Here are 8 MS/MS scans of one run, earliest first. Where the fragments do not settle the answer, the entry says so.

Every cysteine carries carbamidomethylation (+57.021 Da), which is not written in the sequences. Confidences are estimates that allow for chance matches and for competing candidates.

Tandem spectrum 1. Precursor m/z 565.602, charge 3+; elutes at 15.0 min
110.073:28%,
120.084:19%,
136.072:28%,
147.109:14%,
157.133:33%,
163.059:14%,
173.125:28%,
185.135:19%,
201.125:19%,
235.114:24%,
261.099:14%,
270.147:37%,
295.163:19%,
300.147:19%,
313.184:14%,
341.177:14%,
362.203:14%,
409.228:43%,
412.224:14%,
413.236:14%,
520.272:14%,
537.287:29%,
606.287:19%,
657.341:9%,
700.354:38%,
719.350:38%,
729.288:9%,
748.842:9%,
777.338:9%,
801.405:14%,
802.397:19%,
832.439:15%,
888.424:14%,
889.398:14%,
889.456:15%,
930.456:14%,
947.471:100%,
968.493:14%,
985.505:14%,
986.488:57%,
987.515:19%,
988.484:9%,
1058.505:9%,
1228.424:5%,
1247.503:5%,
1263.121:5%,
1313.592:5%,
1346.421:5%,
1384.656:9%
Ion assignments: 409.228 -> y(3) +PHR, 537.287 -> y(4) +Q, 700.354 -> y(5) +Y, 801.405 -> y(6) +T, 888.424 -> y(7) +S, 201.125 -> b(2) +SI, 520.272 -> y(4)-NH3, 270.147 -> b(3)-H3PO4, 173.125 -> a(2), 110.073 -> imm H
Interpretation: SIS[+79.9663]LSAAPSTYQPHR
Assignment confidence: 65%
Alternatives: SISLS[+79.9663]AAPSTYQPHR 20%; S[+79.9663]ISLSAAPSTYQPHR 10%
The peaks do not settle the modification site.

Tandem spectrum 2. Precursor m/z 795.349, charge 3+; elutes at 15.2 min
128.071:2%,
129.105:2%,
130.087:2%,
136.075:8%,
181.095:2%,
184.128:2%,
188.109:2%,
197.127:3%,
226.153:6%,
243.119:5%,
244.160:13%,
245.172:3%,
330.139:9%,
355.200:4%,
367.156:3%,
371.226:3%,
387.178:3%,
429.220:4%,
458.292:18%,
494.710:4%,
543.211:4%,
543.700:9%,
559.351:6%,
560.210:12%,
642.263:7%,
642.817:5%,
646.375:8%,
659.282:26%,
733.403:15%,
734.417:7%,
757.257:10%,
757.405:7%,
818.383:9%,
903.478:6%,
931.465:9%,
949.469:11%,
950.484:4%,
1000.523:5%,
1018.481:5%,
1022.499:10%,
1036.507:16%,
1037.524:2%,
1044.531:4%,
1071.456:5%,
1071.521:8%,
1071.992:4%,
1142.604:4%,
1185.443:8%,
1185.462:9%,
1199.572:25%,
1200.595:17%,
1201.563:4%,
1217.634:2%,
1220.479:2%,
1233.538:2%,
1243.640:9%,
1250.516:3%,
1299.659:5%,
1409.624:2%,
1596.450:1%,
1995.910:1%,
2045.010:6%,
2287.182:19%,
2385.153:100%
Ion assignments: 458.292 -> y(4), 559.351 -> y(5) +T, 646.375 -> y(6) +S, 733.403 -> y(7) +S, 949.469 -> y(9) +SE, 1036.507 -> y(10) +S, 1199.572 -> y(11) +Y, 757.257 -> b(7), 1185.462 -> b(11), 130.087 -> y(1)-NH3, 931.465 -> y(9)-H2O, 1018.481 -> y(10)-H2O, 560.210 -> b(6)-H3PO4, 659.282 -> b(7)-H3PO4, 1250.516 -> b(12)-H3PO4, 330.139 -> int SNQ, 136.075 -> imm Y
Interpretation: S[+79.9663]QSM[+15.9949]GAVSNQVYSSESSTPTLK
Assignment confidence: 65%
Alternatives: SQS[+79.9663]M[+15.9949]GAVSNQVYSSESSTPTLK 20%
The peaks do not settle the modification site.

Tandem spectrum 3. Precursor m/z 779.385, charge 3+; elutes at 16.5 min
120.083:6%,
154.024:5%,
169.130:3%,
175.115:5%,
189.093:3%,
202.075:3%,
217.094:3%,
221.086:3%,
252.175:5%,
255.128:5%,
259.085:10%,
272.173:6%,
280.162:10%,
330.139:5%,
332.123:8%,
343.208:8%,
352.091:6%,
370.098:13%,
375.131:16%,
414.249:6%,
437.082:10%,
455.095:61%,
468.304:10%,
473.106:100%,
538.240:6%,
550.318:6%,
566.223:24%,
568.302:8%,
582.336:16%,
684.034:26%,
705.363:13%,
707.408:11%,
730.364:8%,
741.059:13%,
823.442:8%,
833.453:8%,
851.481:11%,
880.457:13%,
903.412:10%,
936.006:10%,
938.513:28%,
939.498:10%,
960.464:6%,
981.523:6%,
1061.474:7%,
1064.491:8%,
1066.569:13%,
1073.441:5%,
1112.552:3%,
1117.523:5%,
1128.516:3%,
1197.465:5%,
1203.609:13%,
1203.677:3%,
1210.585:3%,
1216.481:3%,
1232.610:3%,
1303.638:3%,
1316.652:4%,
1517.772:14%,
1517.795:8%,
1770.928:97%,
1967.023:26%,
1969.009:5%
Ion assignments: 272.173 -> y(2) +PR, 707.408 -> y(7), 851.481 -> y(9) +SG, 938.513 -> y(10) +S, 1066.569 -> y(11) +Q, 1203.609 -> y(12) +H, 1517.772 -> y(15) +SNL, 1770.928 -> y(18) +PGV, 1967.023 -> y(20) +PV, 370.098 -> b(3) +S[+79.9663]TT, 566.223 -> b(5) +PV, 833.453 -> y(9)-H2O, 352.091 -> b(3)-H2O
Interpretation: S[+79.9663]TTPVPGVSNLHQSSGPAAPVPR
Assignment confidence: 60%
Alternatives: STT[+79.9663]PVPGVSNLHQSSGPAAPVPR 20%; ST[+79.9663]TPVPGVSNLHQSSGPAAPVPR 10%
The peaks do not settle the modification site.

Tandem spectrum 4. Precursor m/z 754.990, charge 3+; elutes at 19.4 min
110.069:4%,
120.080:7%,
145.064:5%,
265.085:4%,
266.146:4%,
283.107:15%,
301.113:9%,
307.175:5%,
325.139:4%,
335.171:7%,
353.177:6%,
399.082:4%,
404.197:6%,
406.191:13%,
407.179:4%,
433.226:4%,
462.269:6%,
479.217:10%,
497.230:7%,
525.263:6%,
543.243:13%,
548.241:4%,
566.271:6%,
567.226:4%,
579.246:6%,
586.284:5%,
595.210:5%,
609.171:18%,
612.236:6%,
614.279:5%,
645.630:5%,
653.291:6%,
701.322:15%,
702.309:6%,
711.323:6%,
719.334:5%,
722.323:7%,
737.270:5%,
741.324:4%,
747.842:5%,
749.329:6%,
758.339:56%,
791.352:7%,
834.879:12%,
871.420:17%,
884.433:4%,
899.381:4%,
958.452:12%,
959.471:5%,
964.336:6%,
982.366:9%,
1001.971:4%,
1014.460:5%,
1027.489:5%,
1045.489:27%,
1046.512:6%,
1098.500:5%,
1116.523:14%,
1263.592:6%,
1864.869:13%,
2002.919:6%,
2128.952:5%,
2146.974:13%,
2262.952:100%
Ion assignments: 406.191 -> y(4), 543.243 -> y(5) +H, 614.279 -> y(6) +A, 701.322 -> y(7) +S, 758.339 -> y(8) +G, 871.420 -> y(9) +L, 958.452 -> y(10) +S, 1045.489 -> y(11) +S, 1116.523 -> y(12) +A, 1263.592 -> y(13) +F, 719.334 -> y(15)^2+ +SS, 747.842 -> y(16)^2+ +G, 791.352 -> y(17)^2+ +S, 834.879 -> y(18)^2+ +S, 1864.869 -> y(20) +PV, 595.210 -> b(6), 741.324 -> y(8)-NH3, 1027.489 -> y(11)-H2O, 1098.500 -> y(12)-H2O, 301.113 -> b(4)-H3PO4, 497.230 -> b(6)-H3PO4, 982.366 -> b(11)-H2O, 722.323 -> precursor-H3PO4^3+, 2262.952 -> precursor, 110.069 -> imm H, 120.080 -> imm F
Interpretation: SGSS[+79.9663]PVSSGSSFASSLGSAHGSDK
Assignment confidence: 75%
Alternatives: SGS[+79.9663]SPVSSGSSFASSLGSAHGSDK 15%
The peaks do not settle the modification site.

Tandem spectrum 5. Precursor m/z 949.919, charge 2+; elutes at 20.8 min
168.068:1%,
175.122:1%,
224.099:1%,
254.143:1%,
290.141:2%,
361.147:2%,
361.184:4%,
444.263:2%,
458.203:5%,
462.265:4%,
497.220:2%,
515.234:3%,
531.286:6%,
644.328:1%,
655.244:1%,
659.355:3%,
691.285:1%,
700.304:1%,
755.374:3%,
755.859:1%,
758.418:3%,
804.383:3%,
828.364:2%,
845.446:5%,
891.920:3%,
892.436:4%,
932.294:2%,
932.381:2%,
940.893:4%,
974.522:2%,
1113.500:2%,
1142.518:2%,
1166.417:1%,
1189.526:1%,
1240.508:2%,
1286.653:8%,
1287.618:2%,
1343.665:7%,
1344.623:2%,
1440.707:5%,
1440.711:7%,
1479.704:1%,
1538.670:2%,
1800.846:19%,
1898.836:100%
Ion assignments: 175.122 -> y(1) +R, 290.141 -> y(2) +D, 361.184 -> y(3) +A, 531.286 -> y(5) +GL, 659.355 -> y(6) +Q, 758.418 -> y(7) +V, 845.446 -> y(8) +S, 1286.653 -> y(12), 1343.665 -> y(13) +G, 1440.707 -> y(14) +P, 1240.508 -> b(12), 1538.670 -> b(15) +QGL, 755.374 -> y(15)-H3PO4^2+, 361.147 -> b(4)-H3PO4, 458.203 -> b(5)-H3PO4, 515.234 -> b(6)-H3PO4, 1142.518 -> b(12)-H3PO4, 1898.836 -> precursor
Interpretation: AGYS[+79.9663]PGPSQESVQGLADR
Assignment confidence: 99%

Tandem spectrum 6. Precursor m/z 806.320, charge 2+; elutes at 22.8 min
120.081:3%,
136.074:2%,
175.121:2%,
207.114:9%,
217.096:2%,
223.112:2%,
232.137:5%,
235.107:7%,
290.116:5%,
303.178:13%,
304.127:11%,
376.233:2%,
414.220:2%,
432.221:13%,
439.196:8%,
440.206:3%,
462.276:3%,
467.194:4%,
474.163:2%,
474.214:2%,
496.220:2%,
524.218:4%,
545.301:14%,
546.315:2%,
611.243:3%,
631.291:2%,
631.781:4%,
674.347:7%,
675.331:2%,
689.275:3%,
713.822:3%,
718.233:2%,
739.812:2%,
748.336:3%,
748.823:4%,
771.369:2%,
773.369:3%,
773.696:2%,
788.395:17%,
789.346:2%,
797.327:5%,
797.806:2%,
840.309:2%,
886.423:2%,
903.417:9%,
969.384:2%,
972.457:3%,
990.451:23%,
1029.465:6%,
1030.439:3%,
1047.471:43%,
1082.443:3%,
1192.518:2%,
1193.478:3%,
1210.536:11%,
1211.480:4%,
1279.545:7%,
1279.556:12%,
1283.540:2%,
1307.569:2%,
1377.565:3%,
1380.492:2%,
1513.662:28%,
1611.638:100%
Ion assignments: 175.121 -> y(1) +R, 232.137 -> y(2) +G, 303.178 -> y(3) +A, 432.221 -> y(4) +E, 545.301 -> y(5) +L, 674.347 -> y(6) +E, 788.395 -> y(7) +N, 903.417 -> y(8) +D, 990.451 -> y(9) +S, 1047.471 -> y(10) +G, 1210.536 -> y(11) +Y, 689.275 -> y(12)^2+ +S[+79.9663], 235.107 -> b(2) +SF, 1380.492 -> b(12), 771.369 -> y(7)-NH3, 972.457 -> y(9)-H2O, 1029.465 -> y(10)-H2O, 1030.439 -> y(10)-NH3, 1192.518 -> y(11)-H2O, 1279.556 -> y(12)-H3PO4, 713.822 -> y(13)-H3PO4^2+, 217.096 -> b(2)-H2O, 304.127 -> b(3)-H3PO4, 467.194 -> b(4)-H3PO4, 524.218 -> b(5)-H3PO4, 611.243 -> b(6)-H3PO4, 840.309 -> b(8)-H3PO4, 1082.443 -> b(10)-H3PO4, 1211.480 -> b(11)-H3PO4, 207.114 -> a(2), 797.327 -> precursor-H2O^2+, 797.806 -> precursor-NH3^2+, 1611.638 -> precursor, 120.081 -> imm F, 136.074 -> imm Y
Interpretation: SFS[+79.9663]YGSDNELEAGR
Assignment confidence: 99%

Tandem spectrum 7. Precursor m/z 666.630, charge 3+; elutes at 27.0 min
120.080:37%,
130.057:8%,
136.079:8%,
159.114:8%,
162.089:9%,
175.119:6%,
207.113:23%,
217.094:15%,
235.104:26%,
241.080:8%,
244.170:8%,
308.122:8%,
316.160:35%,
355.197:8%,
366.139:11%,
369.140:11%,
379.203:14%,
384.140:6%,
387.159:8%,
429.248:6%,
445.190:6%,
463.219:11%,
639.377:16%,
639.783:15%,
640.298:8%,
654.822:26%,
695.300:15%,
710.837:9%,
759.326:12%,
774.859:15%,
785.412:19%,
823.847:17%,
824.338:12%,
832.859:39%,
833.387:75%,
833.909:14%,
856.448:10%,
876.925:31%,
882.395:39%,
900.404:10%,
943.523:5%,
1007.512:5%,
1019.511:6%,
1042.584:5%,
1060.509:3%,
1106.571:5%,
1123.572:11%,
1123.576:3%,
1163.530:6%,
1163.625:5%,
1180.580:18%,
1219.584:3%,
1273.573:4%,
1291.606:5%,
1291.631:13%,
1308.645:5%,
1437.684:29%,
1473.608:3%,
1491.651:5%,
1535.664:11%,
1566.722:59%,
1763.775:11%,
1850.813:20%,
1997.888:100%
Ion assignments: 175.119 -> y(1) +R, 379.203 -> y(3) +FG, 900.404 -> y(7), 639.783 -> y(11)^2+, 1535.664 -> y(13) +EQ, 832.859 -> y(14)^2+ +E, 1763.775 -> y(15) +V, 882.395 -> y(15)^2+, 1850.813 -> y(16) +S, 235.104 -> b(2) +FS, 463.219 -> b(4) +VE, 1123.572 -> y(10)-H3PO4, 1180.580 -> y(11)-H3PO4, 1308.645 -> y(12)-H3PO4, 654.822 -> y(12)-H3PO4^2+, 695.300 -> y(12)-NH3^2+, 1437.684 -> y(13)-H3PO4, 1566.722 -> y(14)-H3PO4, 823.847 -> y(14)-H2O^2+, 824.338 -> y(14)-NH3^2+, 876.925 -> y(16)-H3PO4^2+, 217.094 -> b(2)-H2O, 316.160 -> b(3)-H2O, 759.326 -> b(7)-H2O, 207.113 -> a(2), 1997.888 -> precursor, 308.122 -> int GSY, 445.190 -> int SVEE, 120.080 -> imm F
Interpretation: FSVEEQGSYAPTRS[+79.9663]FGR
Assignment confidence: 75%
Alternatives: FSVEEQGSYAPT[+79.9663]RSFGR 20%
The peaks do not settle the modification site.

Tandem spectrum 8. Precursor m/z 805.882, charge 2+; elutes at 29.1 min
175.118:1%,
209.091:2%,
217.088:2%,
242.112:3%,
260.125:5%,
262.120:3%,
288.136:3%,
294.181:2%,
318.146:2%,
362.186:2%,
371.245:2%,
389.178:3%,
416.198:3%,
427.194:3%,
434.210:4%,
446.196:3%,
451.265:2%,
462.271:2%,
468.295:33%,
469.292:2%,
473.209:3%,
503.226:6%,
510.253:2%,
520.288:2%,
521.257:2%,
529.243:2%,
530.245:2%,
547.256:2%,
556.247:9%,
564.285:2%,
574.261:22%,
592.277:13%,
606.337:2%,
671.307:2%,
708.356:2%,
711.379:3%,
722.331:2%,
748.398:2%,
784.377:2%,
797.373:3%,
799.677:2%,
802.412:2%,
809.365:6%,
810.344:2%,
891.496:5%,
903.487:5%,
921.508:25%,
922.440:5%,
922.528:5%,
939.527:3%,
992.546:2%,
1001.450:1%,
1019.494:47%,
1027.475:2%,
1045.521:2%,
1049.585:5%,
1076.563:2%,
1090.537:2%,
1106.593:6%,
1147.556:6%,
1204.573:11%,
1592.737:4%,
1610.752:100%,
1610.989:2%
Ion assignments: 175.118 -> y(1) +R, 371.245 -> y(3) +PV, 468.295 -> y(4) +P, 722.331 -> y(6) +SS[+79.9663], 809.365 -> y(7) +S, 922.440 -> y(8) +L, 1019.494 -> y(9) +P, 510.253 -> y(9)^2+, 1090.537 -> y(10) +A, 1147.556 -> y(11) +G, 1204.573 -> y(12) +G, 260.125 -> b(3) +TGT, 592.277 -> b(7), 802.412 -> b(9) +PL, 451.265 -> y(4)-NH3, 711.379 -> y(7)-H3PO4, 921.508 -> y(9)-H3PO4, 992.546 -> y(10)-H3PO4, 1049.585 -> y(11)-H3PO4, 1106.593 -> y(12)-H3PO4, 242.112 -> b(3)-H2O, 389.178 -> b(4)-H2O, 446.196 -> b(5)-H2O, 503.226 -> b(6)-H2O, 574.261 -> b(7)-H2O, 671.307 -> b(8)-H2O, 797.373 -> precursor-NH3^2+, 262.120 -> int FGG, 294.181 -> int PPV
Interpretation: TGTFGGAPLSSS[+79.9663]PPVR
Assignment confidence: 85%
Alternatives: TGTFGGAPLSS[+79.9663]SPPVR 15%
The peaks do not settle the modification site.

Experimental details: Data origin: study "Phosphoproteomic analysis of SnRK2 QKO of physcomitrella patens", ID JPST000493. Phosphopeptide analysis by LC-MS/MS on a TripleTOF 5600; identification with Mascot and label-free quantification with Skyline. Enzyme: trypsin. Recorded on TripleTOF 5600.